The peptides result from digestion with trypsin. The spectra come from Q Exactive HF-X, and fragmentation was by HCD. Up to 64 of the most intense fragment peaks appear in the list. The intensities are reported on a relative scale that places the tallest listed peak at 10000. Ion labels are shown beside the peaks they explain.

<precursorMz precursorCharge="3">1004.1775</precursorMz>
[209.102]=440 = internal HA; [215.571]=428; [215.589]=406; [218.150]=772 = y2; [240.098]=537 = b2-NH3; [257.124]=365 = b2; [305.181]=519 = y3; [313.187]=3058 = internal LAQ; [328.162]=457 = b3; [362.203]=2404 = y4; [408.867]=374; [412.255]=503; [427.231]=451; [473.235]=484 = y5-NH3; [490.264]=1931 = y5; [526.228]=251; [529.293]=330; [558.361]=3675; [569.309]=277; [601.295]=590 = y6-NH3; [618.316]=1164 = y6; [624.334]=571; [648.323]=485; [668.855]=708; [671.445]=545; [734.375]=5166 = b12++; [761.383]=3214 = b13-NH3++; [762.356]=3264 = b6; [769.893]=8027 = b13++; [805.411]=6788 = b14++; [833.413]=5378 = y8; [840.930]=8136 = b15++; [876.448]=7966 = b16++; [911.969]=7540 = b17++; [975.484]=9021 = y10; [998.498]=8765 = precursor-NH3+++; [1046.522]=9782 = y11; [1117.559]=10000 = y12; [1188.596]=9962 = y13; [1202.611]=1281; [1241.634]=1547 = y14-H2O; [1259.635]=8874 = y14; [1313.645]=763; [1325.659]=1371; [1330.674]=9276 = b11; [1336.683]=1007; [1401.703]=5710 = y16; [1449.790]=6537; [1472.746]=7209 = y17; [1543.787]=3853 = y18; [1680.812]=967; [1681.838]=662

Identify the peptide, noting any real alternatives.
QQAYRDKLAQQHAAAAAAAAAATNQQGSAK (very high)

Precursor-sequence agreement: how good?
Compared with the calculated m/z (1004.1782), the error amounts to -0.7 ppm.

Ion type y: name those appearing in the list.
y2, y3, y4, y5, y6, y8, y10, y11, y12, y13, y14, y16, y17 and y18.

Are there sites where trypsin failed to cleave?
n = 2; after R5 and K7.

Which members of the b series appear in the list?
b2, b3, b6, b11, b12, b13, b14, b15, b16 and b17.